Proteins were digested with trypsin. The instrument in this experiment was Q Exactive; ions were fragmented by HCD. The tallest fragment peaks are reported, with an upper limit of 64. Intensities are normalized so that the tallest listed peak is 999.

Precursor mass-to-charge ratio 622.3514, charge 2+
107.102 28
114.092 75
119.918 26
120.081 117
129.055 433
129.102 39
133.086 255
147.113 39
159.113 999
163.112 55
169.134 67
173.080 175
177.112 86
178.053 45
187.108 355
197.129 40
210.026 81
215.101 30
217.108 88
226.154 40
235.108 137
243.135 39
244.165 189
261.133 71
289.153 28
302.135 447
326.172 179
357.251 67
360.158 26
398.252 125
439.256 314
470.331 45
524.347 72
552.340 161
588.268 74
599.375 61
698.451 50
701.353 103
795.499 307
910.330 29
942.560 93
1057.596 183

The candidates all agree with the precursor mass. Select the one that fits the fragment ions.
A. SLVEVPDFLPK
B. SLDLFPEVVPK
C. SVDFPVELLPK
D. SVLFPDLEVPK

C
The b and y ions that match come to 3 for A, 2 for B, 12 for C and 4 for D.

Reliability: confident, 99%
Ions assigned:
- 159.113: a2
- 302.135: b3
- 187.108: b2
- 439.256: int. PVEL
- 795.499: y7
- 244.165: y2
- 1057.596: y9
- 326.172: int. PVE
- 552.340: int. PVELL
- 398.252: y7++
- 120.081: imm F
- 942.560: y8
- 169.134: int. PV-CO
- 357.251: y3
- 599.375: y5
- 698.451: y6
- 470.331: y4
- 226.154: y2-H2O
- 197.129: int. PV
- 243.135: int. EL
- 129.102: y1-H2O
- 147.113: y1
- 215.101: int. VD
- 360.158: int. DFP